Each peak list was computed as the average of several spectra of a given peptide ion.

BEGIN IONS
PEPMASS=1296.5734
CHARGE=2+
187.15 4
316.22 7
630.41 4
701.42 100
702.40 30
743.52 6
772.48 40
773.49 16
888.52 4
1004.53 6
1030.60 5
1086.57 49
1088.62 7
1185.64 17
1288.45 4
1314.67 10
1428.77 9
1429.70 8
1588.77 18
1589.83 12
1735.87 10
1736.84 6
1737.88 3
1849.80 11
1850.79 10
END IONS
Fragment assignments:
701.42,y7
772.48,y8 +A
1086.57,y11 +GQE
1185.64,y12 +V
1314.67,y13 +E
1428.77,y14 +N
1588.77,y15 +C[Carbamidomethyl]
1735.87,y16 +F
1849.80,y17 +N
743.52,b6
1004.53,b8 +NF
1288.45,prec-NH3++
702.40,y7 isotope
773.49,y8 isotope
1429.70,y14 isotope
1589.83,y15 isotope
1736.84,y16 isotope
1850.79,y17 isotope
Potential peptides: {"VAWEAWNFC[Carbamidomethyl]NEVGQEAPGMGSPR": 0.90}
Modified residues: carbamidomethylation on C9
Calculated monoisotopic mass: 2591.1322 Da
Intensity explained: 91%
Order not fixed by the main ion series: V1-W6, G13-E15, P17-R23

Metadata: Species: Zea mays. Fragmentation type: HCD. Low-resolution MS/MS; allow 0.5 m/z on fragment masses.